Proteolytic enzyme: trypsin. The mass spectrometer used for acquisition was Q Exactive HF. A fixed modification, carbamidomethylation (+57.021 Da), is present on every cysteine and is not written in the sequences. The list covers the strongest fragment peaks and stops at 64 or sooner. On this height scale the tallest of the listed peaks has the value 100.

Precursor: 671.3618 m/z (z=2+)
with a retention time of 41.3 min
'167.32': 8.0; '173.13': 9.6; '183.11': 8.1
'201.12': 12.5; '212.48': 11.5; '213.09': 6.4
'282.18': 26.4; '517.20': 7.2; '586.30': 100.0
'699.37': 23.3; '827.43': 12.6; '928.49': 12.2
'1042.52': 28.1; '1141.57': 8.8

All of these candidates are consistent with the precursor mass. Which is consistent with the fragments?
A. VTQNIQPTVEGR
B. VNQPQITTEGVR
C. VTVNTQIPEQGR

VTVNTQIPEQGR, labeled C. Count of matched b and y ions: 1 for A, 0 for B and 6 for C.

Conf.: 99%
Identified fragments:
* 586.30 = y5
* 699.37 = y6
* 827.43 = y7
* 928.49 = y8
* 1042.52 = y9
* 201.12 = b2
* 183.11 = b2-18
* 282.18 = b3-18
* 173.13 = a2